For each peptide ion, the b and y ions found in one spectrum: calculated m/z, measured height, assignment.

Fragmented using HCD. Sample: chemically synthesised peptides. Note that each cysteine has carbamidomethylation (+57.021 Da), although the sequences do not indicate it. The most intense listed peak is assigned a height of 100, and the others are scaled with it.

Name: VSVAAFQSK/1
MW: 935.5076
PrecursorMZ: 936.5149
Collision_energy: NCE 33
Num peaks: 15
147.113 6 y1
187.108 15 b2
234.145 39 y2
286.176 21 b3
357.213 34 b4
362.203 49 y3
428.250 29 b5
509.272 100 y4
575.319 14 b6
580.309 59 y5
651.346 47 y6
703.377 8 b7
750.414 18 y7
790.409 5 b8
837.446 16 y8

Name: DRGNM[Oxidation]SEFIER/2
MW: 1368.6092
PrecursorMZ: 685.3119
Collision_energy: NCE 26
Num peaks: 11
175.119 21 y1
272.135 9 b2
304.162 2 y2
564.314 13 y4
627.798 100 y10²⁺
780.389 3 y6
806.310 8 b7
953.378 9 b8
1066.462 4 b9
1098.488 9 y9
1195.505 17 b10

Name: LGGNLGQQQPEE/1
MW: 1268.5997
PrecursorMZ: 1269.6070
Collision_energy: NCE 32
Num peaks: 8
228.134 10 b3
342.177 53 b4
374.156 100 y3
455.261 33 b5
512.283 13 b6
640.341 36 b7
768.400 61 b8
896.458 30 b9

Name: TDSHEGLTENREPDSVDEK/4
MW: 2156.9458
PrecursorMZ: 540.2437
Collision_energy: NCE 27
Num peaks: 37
147.113 12 y1
217.082 25 b2
276.155 52 y2
289.145 4 y5²⁺
314.122 4 b6²⁺
370.664 8 b7²⁺
391.182 15 y3
395.185 3 y7²⁺
421.188 10 b8²⁺
439.869 3 y11³⁺
441.173 3 b4
457.204 6 b12³⁺
473.551 21 y12³⁺
485.709 3 b9²⁺
490.251 8 y4
530.253 4 y14³⁺
537.757 6 y9²⁺
570.215 3 b5
577.283 19 y5
594.778 65 y10²⁺
618.954 11 y16³⁺
620.781 4 b11²⁺
627.237 17 b6
647.964 88 y17³⁺
659.299 73 y11²⁺
685.303 16 b12²⁺
686.307 100 y18³⁺
692.310 9 y6
709.823 88 y12²⁺
740.321 26 b7
766.365 8 y13²⁺
789.362 8 y7
791.342 8 b14²⁺
794.876 15 y14²⁺
834.858 15 b15²⁺
841.369 4 b8
859.397 6 y15²⁺

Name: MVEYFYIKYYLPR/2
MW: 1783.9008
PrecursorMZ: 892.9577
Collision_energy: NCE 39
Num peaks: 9
175.119 100 y1
231.116 32 b2
272.172 31 y2
360.159 48 b3
711.382 31 y5
839.477 67 y6
952.561 40 y7
1115.625 34 y8
1262.693 37 y9

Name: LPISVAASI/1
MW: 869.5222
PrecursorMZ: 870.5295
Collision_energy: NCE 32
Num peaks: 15
132.102 1 y1
211.144 100 b2
219.134 13 y2
290.171 6 y3
324.228 35 b3
361.208 4 y4
411.260 71 b4
460.277 3 y5
510.329 30 b5
547.309 3 y6
581.366 44 b6
652.403 14 b7
660.393 1 y7
739.435 8 b8
757.445 7 y8

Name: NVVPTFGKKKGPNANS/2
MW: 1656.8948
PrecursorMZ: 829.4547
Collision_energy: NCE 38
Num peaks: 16
214.119 100 b2
313.187 21 b3
500.780 2 y10²⁺
502.226 4 y5
559.247 7 y6
574.315 4 y11²⁺
624.838 3 y12²⁺
673.365 13 y13²⁺
687.342 25 y7
722.899 4 y14²⁺
815.437 14 y8
943.532 5 y9
1000.553 11 y10
1147.622 7 y11
1248.670 4 y12
1345.722 24 y13

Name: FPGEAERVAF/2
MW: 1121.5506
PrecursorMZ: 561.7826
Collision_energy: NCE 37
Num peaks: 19
166.086 7 y1
237.123 3 y2
245.128 4 b2
302.150 2 b3
336.192 1 y3
394.190 1 b7²⁺
431.193 1 b4
443.725 1 b8²⁺
479.243 3 b9²⁺
488.248 28 y9²⁺
492.293 6 y4
621.336 8 y5
692.373 27 y6
787.373 1 b7
821.415 17 y7
878.437 100 y8
886.442 1 b8
957.479 1 b9
975.489 21 y9

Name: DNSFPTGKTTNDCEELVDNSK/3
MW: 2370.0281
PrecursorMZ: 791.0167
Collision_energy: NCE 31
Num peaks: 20
147.113 4 y1
230.077 56 b2
234.145 9 y2
317.109 44 b3
348.188 20 y3
463.215 32 y4
562.283 22 y5
675.367 14 y6
804.410 13 y7
826.875 4 y14²⁺
855.386 16 y15²⁺
905.910 12 y16²⁺
933.452 10 y8
954.436 100 y17²⁺
954.918 99 b17²⁺
1027.970 8 y18²⁺
1071.486 5 y19²⁺
1093.483 11 y9
1208.510 6 y10
1524.648 9 y13

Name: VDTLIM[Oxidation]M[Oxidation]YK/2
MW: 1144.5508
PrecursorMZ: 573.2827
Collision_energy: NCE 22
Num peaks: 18
147.113 10 y1
215.103 51 b2
310.176 4 y2
316.150 35 b3
359.169 2 y5²⁺
415.711 5 y6²⁺
429.234 20 b4
466.235 72 y7²⁺
523.748 9 y8²⁺
542.318 11 b5
604.247 60 y4
689.354 3 b6
717.331 100 y5
830.415 37 y6
836.389 2 b7
931.463 61 y7
999.453 4 b8
1046.490 26 y8

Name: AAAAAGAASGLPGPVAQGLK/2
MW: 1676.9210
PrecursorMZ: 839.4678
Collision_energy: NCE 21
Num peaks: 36
143.081 1 b2
147.113 2 y1
214.119 4 b3
260.197 1 y2
285.156 9 b4
317.218 6 y3
356.193 10 b5
413.214 12 b6
445.277 3 y4
484.251 22 b7
516.314 6 y5
555.289 18 b8
642.321 11 b9
661.875 1 y15²⁺
697.394 3 y16²⁺
699.342 9 b10
712.435 2 y7
732.912 2 y17²⁺
768.431 1 y18²⁺
769.457 3 y8
812.426 44 b11
866.509 100 y9
909.479 1 b12
966.500 1 b13
979.594 6 y10
1036.615 16 y11
1123.647 16 y12
1162.621 1 b15
1194.684 12 y13
1233.659 1 b16
1265.721 3 y14
1322.743 7 y15
1361.717 1 b17
1393.780 2 y16
1464.817 1 y17
1531.823 1 b19

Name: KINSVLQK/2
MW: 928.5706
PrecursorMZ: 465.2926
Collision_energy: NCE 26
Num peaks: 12
147.113 36 y1
242.186 13 b2
275.171 14 y2
388.255 12 y3
443.261 3 b4
487.324 2 y4
542.330 17 b5
574.356 15 y5
655.414 28 b6
688.399 100 y6
783.472 19 b7
801.483 80 y7

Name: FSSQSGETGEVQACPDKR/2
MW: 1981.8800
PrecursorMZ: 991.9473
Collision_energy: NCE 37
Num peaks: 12
175.119 27 y1
235.108 17 b2
303.214 100 y2
515.294 11 y4
675.324 12 y5
746.361 17 y6
874.420 20 y7
973.488 18 y8
1159.552 28 y10
1260.600 19 y11
1446.664 17 y13
1533.696 20 y14

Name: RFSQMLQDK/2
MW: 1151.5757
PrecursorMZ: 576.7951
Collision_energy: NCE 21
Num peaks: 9
147.113 89 y1
262.140 70 y2
382.200 15 b6²⁺
390.198 13 y3
519.267 11 b4
650.308 53 b5
763.392 81 b6
891.451 85 b7
1006.477 100 b8